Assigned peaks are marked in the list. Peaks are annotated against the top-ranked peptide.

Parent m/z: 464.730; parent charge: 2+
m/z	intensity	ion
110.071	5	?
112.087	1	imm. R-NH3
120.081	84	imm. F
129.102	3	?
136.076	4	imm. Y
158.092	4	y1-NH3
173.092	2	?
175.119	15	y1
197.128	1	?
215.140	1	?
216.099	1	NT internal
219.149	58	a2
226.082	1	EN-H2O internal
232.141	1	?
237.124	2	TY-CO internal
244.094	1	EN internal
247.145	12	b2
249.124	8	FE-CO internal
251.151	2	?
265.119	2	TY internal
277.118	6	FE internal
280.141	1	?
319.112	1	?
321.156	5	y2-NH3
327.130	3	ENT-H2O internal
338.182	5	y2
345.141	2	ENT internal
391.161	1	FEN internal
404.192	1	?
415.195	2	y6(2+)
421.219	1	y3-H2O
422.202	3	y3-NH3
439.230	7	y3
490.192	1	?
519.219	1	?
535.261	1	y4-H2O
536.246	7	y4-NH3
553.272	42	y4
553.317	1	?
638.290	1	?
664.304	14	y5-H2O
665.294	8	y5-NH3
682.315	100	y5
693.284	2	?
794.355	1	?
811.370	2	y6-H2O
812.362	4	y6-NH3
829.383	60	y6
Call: VFENTYR - near certain
Mods: none | Elemental formula: C42H61N11O13 | Matched intensity: 95% | Bond coverage: 6 of 6 | Species: Dehalobacter restrictus

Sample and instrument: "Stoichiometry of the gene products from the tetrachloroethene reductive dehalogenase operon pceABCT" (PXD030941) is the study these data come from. Species: Dehalobacter restrictus. Digestion protease: trypsin. Tandem mass spectra were obtained on Orbitrap Exploris 480 by means of HCD fragmentation.